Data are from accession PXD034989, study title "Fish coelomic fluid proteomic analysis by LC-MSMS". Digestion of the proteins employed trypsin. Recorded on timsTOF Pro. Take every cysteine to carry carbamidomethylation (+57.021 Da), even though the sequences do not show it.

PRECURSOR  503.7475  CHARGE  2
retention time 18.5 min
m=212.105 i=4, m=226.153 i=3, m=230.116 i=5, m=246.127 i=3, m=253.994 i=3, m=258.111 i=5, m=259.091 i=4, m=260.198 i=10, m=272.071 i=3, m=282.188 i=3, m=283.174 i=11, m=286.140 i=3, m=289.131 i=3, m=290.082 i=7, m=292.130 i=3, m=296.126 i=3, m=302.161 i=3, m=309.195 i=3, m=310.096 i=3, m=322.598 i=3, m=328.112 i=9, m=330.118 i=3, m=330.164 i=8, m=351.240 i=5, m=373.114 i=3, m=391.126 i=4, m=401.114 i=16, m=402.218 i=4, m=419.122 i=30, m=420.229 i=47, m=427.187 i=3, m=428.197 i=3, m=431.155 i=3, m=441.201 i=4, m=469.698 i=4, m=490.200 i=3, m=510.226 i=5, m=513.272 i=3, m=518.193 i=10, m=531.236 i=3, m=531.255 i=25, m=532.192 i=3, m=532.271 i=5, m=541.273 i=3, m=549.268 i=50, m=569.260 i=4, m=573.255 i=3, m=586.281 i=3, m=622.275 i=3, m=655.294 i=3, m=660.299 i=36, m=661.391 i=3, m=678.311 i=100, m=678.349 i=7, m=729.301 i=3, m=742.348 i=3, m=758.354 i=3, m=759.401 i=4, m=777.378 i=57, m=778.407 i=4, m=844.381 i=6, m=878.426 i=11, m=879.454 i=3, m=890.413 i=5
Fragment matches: 260.20: y_2+ +LK, 420.23: y_3+ +C, 549.27: y_4+ +E, 678.31: y_5+ +E, 777.38: y_6+ +V, 878.43: y_7+ +T, 230.12: b_3+ +GAT, 402.22: y_3-H2O+, 531.26: y_4-H2O+, 660.30: y_5-H2O+, 212.11: b_3-H2O+, 569.26: b_6-H2O+, 259.09: int. EE, 272.07: int. EC-H2O, 290.08: int. EC, 330.16: int. TVE, 401.11: int. EEC-H2O, 419.12: int. EEC, 518.19: int. VEEC
Hits:
- GATVEECLK (confident, 99%)
Monoisotopic mass: 1005.4801 Da
Error: +0.3 ppm
Cleavages seen: 6 of 8
From protein: Serotransferrin (tfa, A0A8D0AFZ3)
Location: 377-385
Order not fixed by the main ion series: G1-A2, L8-K9